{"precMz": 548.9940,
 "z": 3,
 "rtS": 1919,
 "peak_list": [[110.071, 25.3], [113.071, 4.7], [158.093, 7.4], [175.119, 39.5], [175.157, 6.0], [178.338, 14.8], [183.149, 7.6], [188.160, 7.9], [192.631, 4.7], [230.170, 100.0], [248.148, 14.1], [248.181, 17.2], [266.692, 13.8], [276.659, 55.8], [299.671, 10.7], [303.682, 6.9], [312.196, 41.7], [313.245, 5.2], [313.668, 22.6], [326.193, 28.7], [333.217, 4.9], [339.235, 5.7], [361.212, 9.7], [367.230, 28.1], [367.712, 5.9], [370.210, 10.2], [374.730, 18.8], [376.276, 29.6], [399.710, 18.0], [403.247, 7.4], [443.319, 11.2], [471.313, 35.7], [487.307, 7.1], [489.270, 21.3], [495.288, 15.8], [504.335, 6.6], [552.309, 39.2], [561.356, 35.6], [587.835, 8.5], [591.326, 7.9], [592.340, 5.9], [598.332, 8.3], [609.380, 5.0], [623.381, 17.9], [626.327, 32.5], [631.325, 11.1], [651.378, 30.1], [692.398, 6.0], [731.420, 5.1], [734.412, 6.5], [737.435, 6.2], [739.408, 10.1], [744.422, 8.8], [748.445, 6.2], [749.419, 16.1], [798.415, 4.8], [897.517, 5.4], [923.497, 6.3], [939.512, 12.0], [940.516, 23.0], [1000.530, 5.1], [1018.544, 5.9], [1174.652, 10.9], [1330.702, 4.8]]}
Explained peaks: 175.119 [y1 +R], 266.692 [y2²⁺ +K[TMT6plex]], 748.445 [y4 +SE], 374.730 [y4²⁺], 1174.652 [y8], 587.835 [y8²⁺], 471.313 [b2 +[Acetyl]-AK[TMT6plex]], 897.517 [b6], 158.093 [y1-NH3], 731.420 [y4-NH3], 443.319 [a2], 230.170 [whole tag]
Proposed peptide: [Acetyl]-AK[TMT6plex]PLTDSEK[TMT6plex]R
Probability correct: 0.90
Formula: C66[13C]8H127N17[15N]2O22; Calculated mass: 1643.9612 Da; Error: -0.6 ppm; Explained intensity: 26%; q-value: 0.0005; Protein match: Glycogen phosphorylase, brain form (PYGB, P11216)

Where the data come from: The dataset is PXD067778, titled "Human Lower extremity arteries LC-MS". In terms of species, the sample is from Homo sapiens. Sample details: material: lower extremity artery. Cleavage enzyme: trypsin. Tandem mass spectra were obtained on TripleTOF 5600 by means of HCD fragmentation.